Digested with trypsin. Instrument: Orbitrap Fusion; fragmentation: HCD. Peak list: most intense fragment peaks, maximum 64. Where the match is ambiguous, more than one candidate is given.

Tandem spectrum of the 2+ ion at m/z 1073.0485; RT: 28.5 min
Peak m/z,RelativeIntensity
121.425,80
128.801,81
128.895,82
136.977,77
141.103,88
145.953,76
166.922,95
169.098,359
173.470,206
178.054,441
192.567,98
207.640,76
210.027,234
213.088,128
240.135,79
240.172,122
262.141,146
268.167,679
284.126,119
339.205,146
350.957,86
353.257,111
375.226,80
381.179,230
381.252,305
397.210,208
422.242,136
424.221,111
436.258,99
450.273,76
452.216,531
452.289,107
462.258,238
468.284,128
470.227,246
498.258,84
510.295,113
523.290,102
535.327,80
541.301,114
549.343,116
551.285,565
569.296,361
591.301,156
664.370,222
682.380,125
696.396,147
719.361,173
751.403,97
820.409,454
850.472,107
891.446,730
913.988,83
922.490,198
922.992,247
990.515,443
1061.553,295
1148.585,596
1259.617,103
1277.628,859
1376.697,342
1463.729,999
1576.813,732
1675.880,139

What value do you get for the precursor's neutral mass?
Multiplying (m/z − 1.00728) by 2 gives a neutral mass of 2144.082 Da.

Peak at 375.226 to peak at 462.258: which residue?
Gap: 87.032 | Match: serine (S) | Residue mass: 87.032

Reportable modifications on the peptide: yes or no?
No.

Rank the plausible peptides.
ETAPAVLSVESAVATQESIDK
Confidence in the match: very strong
Other contenders: none found

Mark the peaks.
y2 262.14, y3 375.23, y4 462.26, y5 591.30, y6 719.36, y7 820.41, y8 891.45, y9 990.52, y10 1061.55, y11 1148.59, y12 1277.63, y13 1376.70, y14 1463.73, y15 1576.81, y16 1675.88, y18^2+ 922.49, b5 470.23, b6 569.30, b7 682.38, y12-H2O 1259.62, b2-H2O 213.09, b3-H2O 284.13, b4-H2O 381.18, b5-H2O 452.22, b6-H2O 551.29, b7-H2O 664.37, b8-H2O 751.40, b9-H2O 850.47, a6 541.30, internal AP-CO 141.10, internal AP 169.10, internal APA 240.14, internal PAV 268.17, internal APAV 339.21, internal PAVL 381.25, internal PAVLS 468.28, y18^2+ iso1 922.99

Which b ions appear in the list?
b5, b6 and b7.